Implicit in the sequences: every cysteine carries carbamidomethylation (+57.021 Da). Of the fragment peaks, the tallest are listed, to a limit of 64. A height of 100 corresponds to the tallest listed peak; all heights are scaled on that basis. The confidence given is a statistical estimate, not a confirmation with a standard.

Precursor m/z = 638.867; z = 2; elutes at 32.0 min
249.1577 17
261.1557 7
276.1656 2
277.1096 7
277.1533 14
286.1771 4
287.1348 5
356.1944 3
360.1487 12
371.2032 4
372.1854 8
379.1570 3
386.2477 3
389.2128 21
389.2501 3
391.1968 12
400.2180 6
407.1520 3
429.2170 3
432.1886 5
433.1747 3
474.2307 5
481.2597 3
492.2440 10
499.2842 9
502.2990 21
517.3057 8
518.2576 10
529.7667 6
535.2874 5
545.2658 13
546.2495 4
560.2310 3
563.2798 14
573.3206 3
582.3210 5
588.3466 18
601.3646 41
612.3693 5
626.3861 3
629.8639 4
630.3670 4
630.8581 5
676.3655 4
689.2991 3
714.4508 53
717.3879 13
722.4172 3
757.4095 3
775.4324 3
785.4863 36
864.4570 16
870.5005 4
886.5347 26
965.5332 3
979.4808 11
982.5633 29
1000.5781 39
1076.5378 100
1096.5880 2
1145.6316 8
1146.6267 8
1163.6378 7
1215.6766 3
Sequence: LYNTAIVIQGGK (99%)
Theoretical neutral mass: 1275.7187 Da
Matched intensity: 62%
Order not shown by the fragments: G10-K12
Marked peaks:
714.4508,y7
601.3646,y6
1000.5781,y10
785.4863,y8
982.5633,y10-H2O
886.5347,y9
389.2128,y4
502.2990,y5
249.1577,a2
563.2798,b5
277.1533,b2
545.2658,b5-H2O
391.1968,b3
492.2440,b4
372.1854,y4-NH3
1146.6267,y11-H2O+i
1145.6316,y11-H2O
261.1557,y3
1163.6378,y11
400.2180,int NTAI
582.3210,y11^2
474.2307,b4-H2O
287.1348,int NTA
535.2874,a5
371.2032,y4-H2O
286.1771,int TAI
630.3670,precursor-H2O^2+i
676.3655,b6
629.8639,precursor-H2O^2
870.5005,b8-H2O
546.2495,b5-NH3
775.4324,b7
573.3206,y11-H2O^2
356.1944,int IQGG

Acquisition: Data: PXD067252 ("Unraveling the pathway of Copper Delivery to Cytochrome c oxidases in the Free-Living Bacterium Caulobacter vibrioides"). The origin of the sample is Caulobacter vibrioides NA1000. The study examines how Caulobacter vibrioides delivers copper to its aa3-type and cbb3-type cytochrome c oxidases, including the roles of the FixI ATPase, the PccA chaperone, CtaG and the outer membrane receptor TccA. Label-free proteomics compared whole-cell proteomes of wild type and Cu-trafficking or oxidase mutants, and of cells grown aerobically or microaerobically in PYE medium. Recorded for this sample: strain: NA1000; material: whole cells. The proteins were cleaved with trypsin. Spectrometer: timsTOF Pro.